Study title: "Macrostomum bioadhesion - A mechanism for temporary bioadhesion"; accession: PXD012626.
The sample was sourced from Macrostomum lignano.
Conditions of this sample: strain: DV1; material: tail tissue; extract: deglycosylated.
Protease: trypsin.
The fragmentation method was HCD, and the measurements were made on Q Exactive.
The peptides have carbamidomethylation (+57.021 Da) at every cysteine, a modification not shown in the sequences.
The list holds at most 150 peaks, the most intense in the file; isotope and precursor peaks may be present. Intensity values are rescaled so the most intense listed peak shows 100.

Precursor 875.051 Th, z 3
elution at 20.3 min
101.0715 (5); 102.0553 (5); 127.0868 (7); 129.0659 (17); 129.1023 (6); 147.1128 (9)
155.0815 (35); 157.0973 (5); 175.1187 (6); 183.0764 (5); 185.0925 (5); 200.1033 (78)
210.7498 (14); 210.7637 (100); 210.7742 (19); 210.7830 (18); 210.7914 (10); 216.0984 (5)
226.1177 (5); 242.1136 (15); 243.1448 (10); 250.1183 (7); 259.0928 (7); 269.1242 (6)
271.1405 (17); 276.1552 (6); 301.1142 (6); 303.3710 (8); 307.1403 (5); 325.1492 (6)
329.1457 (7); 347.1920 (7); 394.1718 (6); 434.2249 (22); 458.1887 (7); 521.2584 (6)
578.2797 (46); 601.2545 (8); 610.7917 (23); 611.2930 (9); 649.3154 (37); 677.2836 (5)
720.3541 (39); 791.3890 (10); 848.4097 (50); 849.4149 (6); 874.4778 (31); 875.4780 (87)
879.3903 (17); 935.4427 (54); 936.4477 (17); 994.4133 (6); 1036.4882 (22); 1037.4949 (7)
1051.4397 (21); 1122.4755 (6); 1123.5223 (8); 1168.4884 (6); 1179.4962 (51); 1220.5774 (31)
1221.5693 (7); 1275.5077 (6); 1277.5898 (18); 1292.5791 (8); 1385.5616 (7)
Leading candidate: GAAAGGDTSGTEEGGGAGPSTSGAAAGSSAEK
Confidence: almost certain, 99%
Next best: nothing close
Chemical formula: C101H163N33O49
Calculated mass: 2622.1277 Da
Observed mass: 2622.131 Da
Labelled peaks:
mz,ion
101.0715,a2
102.0553,immonium E
127.0868,int. GP-CO
129.0659,b2
129.1023,y1-H2O
147.1128,y1
155.0815,int. GP
157.0973,int. PS-CO
185.0925,int. PS
200.1033,b3
216.0984,int. SGA
226.1177,int. AGP
242.1136,int. GPS
243.1448,a4
259.0928,int. EE
271.1405,b4
276.1552,y2
301.1142,int. AGGD
347.1920,y3
434.2249,y4
521.2584,y5
578.2797,y6
601.2545,b8
610.7917,y14++
611.2930,y14++ 13C
649.3154,y7
720.3541,y8
791.3890,y9
848.4097,y10
849.4149,y10 13C
935.4427,y11
936.4477,y11 13C
1036.4882,y12
1037.4949,y12 13C
1123.5223,y13
1168.4884,y28-NH3++
1220.5774,y14
1275.5077,b16
1277.5898,y15
1385.5616,b18-H2O